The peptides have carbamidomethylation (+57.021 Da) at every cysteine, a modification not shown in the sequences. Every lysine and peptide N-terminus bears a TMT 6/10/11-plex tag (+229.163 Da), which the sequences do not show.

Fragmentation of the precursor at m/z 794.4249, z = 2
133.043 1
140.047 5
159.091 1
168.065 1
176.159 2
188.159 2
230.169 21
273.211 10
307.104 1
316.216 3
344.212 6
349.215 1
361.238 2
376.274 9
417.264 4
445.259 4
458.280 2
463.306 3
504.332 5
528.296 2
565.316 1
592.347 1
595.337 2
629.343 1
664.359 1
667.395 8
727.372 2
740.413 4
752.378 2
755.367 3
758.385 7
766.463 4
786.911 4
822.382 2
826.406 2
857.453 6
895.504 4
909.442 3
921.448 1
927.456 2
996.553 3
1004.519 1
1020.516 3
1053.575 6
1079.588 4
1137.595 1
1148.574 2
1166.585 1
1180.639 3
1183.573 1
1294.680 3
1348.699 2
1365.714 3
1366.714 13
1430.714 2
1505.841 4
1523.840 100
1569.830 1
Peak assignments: 376.274 y1 | 504.332 y2 | 667.395 y3 | 766.463 y4 | 895.504 y5 | 996.553 y6 | 344.212 b1 | 445.259 b2 | 822.382 b5 | 921.448 b6 | 1079.588 y7-CH4SO | 1180.639 y8-CH4SO | 528.296 b3-CH4SO | 629.343 b4-CH4SO | 758.385 b5-CH4SO | 857.453 b6-CH4SO | 1020.516 b7-CH4SO | 1148.574 b8-CH4SO | 316.216 a1 | 417.264 a2 | 230.169 intact tag
First choice: NTM[Oxidation]TEVYQK (firm)
Mods: oxidation on M3; Molecular formula: C63[13C]8H116N14[15N]2O22S; Backbone bonds with an ion: 8 of 8; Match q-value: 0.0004; Precursor neutral mass: 1586.835 Da; Residues whose order the peaks leave open: none

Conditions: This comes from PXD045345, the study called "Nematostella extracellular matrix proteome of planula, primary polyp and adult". organism=Nematostella vectensis. The peptides result from digestion with trypsin. Measurements were performed with Q Exactive as the instrument.